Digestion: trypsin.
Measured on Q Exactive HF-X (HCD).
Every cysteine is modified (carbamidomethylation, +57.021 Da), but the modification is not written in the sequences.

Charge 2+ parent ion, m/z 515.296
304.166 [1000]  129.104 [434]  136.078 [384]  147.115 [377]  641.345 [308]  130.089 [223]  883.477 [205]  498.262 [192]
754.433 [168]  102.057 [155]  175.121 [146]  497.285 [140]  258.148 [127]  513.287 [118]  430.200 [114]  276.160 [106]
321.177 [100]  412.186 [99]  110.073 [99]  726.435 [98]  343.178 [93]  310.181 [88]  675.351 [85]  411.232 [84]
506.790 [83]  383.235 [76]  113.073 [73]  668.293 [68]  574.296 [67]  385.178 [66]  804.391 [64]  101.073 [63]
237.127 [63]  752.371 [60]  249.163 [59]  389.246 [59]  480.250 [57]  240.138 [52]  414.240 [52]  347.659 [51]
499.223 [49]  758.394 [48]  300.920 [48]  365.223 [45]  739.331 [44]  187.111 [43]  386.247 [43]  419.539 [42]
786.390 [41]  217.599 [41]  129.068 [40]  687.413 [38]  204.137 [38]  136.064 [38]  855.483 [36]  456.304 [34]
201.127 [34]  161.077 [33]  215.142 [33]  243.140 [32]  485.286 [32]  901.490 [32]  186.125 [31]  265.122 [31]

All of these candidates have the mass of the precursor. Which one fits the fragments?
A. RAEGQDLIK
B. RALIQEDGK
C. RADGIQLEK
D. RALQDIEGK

Answer C: RADGIQLEK. Compare the matched b and y ions: 2 for A, 3 for B, 10 for C and 3 for D.

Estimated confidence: confident, 99%
Peaks accounted for:
147.12,y1
276.16,y2
389.25,y3
687.41,y6
343.18,b3
513.29,b5
641.35,b6
321.18,b6++
754.43,b7
883.48,b8
129.10,y1-H2O
130.09,y1-NH3
258.15,y2-H2O
726.44,a7
855.48,a8
101.07,imm. Q
102.06,imm. E
Likely interfering peptide: VMHENGAETYTYK [z=3] - y2 310.18, y3 411.23, y4 574.30, b6 668.29, b7 739.33, y6 804.39